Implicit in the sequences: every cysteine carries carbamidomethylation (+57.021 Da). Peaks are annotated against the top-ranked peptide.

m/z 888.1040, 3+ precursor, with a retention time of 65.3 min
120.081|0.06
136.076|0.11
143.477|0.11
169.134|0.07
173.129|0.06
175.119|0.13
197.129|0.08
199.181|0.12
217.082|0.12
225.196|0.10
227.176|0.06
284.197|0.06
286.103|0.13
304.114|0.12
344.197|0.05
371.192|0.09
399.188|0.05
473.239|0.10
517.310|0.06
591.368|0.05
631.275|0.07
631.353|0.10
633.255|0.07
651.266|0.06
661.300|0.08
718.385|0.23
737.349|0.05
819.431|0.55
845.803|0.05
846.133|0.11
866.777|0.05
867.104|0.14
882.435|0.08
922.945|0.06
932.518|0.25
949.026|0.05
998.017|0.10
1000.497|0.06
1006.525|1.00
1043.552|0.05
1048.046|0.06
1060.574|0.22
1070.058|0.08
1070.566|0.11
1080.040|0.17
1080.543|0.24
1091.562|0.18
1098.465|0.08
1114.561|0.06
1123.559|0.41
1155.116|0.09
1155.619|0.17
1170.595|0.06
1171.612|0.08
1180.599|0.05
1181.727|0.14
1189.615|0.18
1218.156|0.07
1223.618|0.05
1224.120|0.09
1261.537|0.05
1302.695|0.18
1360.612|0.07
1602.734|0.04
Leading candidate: not identified
Neutral mass: 2661.290 Da

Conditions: Source organism: Caenorhabditis elegans. Sample conditions: treatment: BS3 cross-linking; dose: 0.5 mM BS3; extract: in-gel trypsin digest of cross-linked bands. The proteins underwent trypsin digestion. Mass spectrometer: Orbitrap Ascend.